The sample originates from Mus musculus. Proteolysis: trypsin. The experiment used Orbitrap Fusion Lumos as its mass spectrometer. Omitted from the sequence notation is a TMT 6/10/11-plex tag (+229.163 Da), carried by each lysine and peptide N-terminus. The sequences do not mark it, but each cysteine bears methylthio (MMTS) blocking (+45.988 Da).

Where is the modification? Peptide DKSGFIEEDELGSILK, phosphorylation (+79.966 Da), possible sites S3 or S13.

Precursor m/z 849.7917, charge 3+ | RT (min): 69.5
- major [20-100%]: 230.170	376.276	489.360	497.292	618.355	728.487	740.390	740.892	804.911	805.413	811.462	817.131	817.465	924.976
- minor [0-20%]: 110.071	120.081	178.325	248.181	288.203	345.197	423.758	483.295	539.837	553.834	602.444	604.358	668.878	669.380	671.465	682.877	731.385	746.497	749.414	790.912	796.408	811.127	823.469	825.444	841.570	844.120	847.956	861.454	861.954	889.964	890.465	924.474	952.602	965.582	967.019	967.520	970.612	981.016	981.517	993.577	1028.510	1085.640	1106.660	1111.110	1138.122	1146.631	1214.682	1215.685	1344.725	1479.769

Modification site S13, peptide DKSGFIEEDELGS[Phospho]ILK. Agreement with b7++ at 618.355, b9++ at 740.390 and b10++ at 804.911 is found for S13 but not for S3.

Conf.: 99%
Ion assignments: 120.081 (imm F), 230.170 (cleaved tag), 345.197 (b1), 376.276 (y1), 423.758 (b4++), 489.360 (y2), 497.292 (b5++), 553.834 (b6++), 602.444 (y3), 618.355 (b7++), 671.465 (y4-H3PO4), 682.877 (b8++), 728.487 (y5-H3PO4), 731.385 (b9-H2O++), 740.390 (b9++), 740.892 (b9++ isotope), 804.911 (b10++), 805.413 (b10++ isotope), 817.131 (parent-H3PO4+++), 841.570 (y6-H3PO4), 844.120 (parent-NH3+++), 861.454 (b11++), 861.954 (b11++ isotope), 889.964 (b12++), 890.465 (b12++ isotope), 924.474 (b13-H3PO4++), 924.976 (b13-H3PO4++ isotope), 965.582 (a5), 970.612 (y7-H3PO4), 981.016 (b14-H3PO4++), 981.517 (b14-H3PO4++ isotope), 993.577 (b5), 1085.640 (y8-H3PO4), 1106.660 (b6), 1214.682 (y9-H3PO4), 1215.685 (y9-H3PO4 isotope), 1479.769 (b9)